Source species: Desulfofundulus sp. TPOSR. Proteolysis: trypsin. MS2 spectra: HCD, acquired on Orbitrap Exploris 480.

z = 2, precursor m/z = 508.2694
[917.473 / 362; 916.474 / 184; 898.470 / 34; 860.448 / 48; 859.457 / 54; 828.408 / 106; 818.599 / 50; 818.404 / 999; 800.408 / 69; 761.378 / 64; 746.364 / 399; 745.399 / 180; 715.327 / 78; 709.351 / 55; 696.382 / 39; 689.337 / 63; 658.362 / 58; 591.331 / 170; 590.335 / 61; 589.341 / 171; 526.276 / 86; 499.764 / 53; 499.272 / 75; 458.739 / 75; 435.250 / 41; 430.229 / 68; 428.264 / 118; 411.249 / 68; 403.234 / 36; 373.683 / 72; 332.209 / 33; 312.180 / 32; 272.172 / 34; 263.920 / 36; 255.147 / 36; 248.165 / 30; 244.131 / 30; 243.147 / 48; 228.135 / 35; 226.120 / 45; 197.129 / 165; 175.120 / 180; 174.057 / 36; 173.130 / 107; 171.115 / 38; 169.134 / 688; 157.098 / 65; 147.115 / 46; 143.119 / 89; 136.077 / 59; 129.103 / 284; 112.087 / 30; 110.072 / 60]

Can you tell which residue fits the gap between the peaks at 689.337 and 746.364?
A difference of 57.027 is observed; it matches glycine (G), residue mass 57.021.

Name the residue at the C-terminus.
R = arginine.

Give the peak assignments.
imm. H = 110.072, imm. R-17 = 112.087, a2 = 129.103, imm. Y = 136.077, b2 = 157.098, y1 = 175.120, internal-GLG = 228.135, y2 = 312.180, y6^2 = 373.683, y3 = 411.249, y7^2 = 430.229, y8^2 = 458.739, precursor-18^2 = 499.272, precursor-17^2 = 499.764, y4 = 526.276, y5 = 689.337, y6 = 746.364, y7 = 859.457, y8-18 = 898.470, y8 = 916.474

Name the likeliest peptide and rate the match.
VGLGYDVHR (confidence 90%)

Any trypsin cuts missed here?
The peptide contains none.